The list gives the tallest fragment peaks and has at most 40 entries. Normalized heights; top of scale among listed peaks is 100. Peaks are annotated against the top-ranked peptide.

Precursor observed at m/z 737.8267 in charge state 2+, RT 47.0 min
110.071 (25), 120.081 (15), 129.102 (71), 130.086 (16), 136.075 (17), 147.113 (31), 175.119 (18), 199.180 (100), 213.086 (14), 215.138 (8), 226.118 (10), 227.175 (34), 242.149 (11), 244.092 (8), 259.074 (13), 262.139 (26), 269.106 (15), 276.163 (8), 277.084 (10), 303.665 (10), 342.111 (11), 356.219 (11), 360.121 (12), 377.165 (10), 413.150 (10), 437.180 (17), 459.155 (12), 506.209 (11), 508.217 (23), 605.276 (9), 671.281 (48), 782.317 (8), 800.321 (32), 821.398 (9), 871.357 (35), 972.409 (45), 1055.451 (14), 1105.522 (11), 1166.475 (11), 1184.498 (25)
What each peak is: no ion series assigned
Suggested sequence: unassigned

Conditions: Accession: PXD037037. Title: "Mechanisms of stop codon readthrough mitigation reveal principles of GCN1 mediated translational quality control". The study covers Caenorhabditis elegans and Homo sapiens. Digestion enzyme: trypsin. MS/MS on Q Exactive HF, fragmentation by HCD.